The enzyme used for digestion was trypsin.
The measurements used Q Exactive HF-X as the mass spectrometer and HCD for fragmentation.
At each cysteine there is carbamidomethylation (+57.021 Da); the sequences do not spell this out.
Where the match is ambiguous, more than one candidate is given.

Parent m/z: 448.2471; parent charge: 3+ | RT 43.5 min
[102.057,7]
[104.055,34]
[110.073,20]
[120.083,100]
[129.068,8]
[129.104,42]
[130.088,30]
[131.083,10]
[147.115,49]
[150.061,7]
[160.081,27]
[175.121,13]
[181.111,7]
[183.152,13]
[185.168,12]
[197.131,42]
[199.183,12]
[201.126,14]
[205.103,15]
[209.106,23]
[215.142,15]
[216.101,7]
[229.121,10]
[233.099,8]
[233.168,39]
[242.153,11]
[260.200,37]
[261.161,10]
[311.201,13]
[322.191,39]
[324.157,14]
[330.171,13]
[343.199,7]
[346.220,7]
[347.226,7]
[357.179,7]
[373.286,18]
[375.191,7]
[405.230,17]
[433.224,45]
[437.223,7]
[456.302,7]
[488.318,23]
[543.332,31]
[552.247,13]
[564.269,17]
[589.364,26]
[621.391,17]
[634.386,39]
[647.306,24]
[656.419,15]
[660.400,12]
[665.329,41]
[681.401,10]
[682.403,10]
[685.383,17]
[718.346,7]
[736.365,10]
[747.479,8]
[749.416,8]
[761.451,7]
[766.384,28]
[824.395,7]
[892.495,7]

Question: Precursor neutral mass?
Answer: The calculation (m/z − 1.00728) × 3 returns 1341.719 Da.

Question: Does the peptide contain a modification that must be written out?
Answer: Modifications to report: none.

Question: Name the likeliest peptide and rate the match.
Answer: ELAHMTATDILK
How sure: firm, 99%

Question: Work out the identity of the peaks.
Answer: 147.12 = y1; 260.20 = y2; 373.29 = y3; 488.32 = y4; 589.36 = y5; 660.40 = y6; 761.45 = y7; 892.50 = y8; 405.23 = y11+++; 129.10 = y1-H2O; 130.09 = y1-NH3; 322.19 = y6-NH3++; 433.22 = b4-H2O; 564.27 = b5-H2O; 102.06 = a1; 215.14 = a2; 330.17 = internal TDI; 104.06 = imm M; 110.07 = imm H